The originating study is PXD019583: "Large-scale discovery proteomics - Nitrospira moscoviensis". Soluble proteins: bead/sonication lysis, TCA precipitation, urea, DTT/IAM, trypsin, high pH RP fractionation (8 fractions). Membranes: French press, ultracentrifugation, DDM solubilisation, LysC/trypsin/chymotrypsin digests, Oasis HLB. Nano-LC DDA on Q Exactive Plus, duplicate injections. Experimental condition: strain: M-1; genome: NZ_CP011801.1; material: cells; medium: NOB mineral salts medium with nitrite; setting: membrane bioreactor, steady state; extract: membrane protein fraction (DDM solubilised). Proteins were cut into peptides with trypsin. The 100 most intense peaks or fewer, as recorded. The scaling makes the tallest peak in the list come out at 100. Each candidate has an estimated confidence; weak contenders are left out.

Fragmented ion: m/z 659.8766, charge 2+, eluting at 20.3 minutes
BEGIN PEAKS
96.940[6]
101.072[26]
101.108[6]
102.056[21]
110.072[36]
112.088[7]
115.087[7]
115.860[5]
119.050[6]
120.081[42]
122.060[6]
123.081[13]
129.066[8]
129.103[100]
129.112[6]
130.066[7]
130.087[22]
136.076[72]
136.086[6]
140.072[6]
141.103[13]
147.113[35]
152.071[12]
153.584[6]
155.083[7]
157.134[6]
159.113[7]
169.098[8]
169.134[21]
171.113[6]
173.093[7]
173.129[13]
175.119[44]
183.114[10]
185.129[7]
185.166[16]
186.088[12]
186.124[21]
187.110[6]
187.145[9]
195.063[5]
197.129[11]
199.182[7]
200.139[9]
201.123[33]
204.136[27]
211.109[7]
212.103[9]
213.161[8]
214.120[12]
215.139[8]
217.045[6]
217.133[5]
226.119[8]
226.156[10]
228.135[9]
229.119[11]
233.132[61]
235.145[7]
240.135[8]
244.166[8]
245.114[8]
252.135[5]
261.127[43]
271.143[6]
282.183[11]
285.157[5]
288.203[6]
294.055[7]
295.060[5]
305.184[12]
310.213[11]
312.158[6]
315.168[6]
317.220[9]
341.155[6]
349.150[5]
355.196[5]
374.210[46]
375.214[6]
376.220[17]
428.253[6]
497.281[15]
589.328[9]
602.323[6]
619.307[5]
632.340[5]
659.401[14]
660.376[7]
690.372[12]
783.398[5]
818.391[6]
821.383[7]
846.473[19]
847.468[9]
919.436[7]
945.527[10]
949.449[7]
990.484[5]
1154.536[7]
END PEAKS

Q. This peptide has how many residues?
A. It has 14 residues.

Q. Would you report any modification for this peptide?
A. Yes. Modification entry: oxidation on M1.

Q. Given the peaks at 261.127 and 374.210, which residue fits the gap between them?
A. Subtraction gives 113.083, which matches the residue mass of leucine or isoleucine (L/I) (113.084).

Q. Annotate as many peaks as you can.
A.
- y1, 147.113
- y2, 204.136
- y3, 305.184
- y4, 376.220
- y7, 589.328
- y8, 690.372
- y10, 846.473
- y11, 945.527
- b2, 261.127
- b3, 374.210
- y1-H2O, 129.103
- y1-NH3, 130.087
- y2-H2O, 186.124
- y2-NH3, 187.110
- b2-CH4SO, 197.129
- b3-CH4SO, 310.213
- a2, 233.132
- internal-GGV, 214.120
- internal-GVA, 228.135
- internal-GGVA, 285.157
- internal-GVTG, 315.168
- Imm-K, 101.108
- b3 13C, 375.214

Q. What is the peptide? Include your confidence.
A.
* M[Oxidation]ILVGVTGGVATGK | secure, 99%

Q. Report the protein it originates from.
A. Dephospho-CoA kinase (coaE, A0A0K2G924), residues 1 to 14.

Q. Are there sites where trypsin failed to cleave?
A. None were missed.

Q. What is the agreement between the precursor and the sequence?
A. Calculation gives m/z 659.8736, hence an error of +4.6 ppm.

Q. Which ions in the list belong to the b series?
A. b2 and b3.